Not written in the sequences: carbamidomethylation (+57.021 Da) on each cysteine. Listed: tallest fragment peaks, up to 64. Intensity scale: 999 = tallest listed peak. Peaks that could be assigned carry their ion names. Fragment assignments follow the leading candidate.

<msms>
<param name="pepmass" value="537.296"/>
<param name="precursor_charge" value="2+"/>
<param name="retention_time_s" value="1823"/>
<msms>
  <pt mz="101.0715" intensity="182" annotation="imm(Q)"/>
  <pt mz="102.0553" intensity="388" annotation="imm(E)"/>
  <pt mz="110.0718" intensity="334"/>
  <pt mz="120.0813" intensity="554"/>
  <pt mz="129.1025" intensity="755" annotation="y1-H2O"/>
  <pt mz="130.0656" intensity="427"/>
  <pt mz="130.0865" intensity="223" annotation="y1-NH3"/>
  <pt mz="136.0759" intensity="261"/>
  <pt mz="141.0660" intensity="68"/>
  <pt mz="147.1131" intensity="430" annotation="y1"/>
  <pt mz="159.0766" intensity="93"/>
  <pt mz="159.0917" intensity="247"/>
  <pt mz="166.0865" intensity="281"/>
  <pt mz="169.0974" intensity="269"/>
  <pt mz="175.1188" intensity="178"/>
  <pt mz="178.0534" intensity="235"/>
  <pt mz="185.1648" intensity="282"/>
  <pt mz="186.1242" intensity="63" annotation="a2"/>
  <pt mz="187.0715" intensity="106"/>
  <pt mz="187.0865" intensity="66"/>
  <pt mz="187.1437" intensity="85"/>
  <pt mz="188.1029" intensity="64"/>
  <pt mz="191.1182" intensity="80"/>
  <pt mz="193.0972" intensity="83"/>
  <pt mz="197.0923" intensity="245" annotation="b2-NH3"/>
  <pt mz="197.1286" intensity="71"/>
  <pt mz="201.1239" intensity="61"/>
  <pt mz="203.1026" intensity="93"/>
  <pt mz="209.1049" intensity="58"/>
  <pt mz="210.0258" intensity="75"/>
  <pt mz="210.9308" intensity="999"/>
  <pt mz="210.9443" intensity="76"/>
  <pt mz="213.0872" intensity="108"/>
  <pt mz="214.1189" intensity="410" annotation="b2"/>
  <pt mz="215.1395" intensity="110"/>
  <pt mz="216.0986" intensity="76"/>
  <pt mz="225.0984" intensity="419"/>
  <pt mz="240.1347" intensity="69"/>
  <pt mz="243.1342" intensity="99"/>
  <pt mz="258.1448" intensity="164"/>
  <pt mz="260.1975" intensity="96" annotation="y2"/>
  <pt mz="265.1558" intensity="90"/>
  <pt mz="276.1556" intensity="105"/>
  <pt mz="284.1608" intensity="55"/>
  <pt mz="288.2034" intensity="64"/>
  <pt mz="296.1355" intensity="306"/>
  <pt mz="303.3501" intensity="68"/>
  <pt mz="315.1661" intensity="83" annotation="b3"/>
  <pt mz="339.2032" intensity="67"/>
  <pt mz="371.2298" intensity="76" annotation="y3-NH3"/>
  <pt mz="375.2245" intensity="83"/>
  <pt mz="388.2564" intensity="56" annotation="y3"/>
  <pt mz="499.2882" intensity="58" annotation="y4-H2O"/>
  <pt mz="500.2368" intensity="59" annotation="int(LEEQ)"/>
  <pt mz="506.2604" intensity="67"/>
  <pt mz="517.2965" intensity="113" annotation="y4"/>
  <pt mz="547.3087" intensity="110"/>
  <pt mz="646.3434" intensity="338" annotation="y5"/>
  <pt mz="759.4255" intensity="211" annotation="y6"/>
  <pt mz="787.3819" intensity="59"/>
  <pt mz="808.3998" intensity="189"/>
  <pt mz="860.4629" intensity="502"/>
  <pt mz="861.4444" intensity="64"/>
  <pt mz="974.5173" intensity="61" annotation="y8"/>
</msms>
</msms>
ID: VNTLEEQLK [99%]
Modified residues: none; Explained intensity: 32%; Bonds covered: 8 of 8; Order not shown by the fragments: none

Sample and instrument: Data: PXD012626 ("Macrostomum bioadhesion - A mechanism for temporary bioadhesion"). Taxonomy: Macrostomum lignano. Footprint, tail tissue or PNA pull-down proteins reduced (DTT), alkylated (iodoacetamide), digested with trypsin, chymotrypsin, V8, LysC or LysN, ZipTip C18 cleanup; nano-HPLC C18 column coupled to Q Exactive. Experimental condition: strain: DV1; material: tail tissue; extract: deglycosylated. The protease here was trypsin. Fragment spectra were generated by HCD and measured on Q Exactive.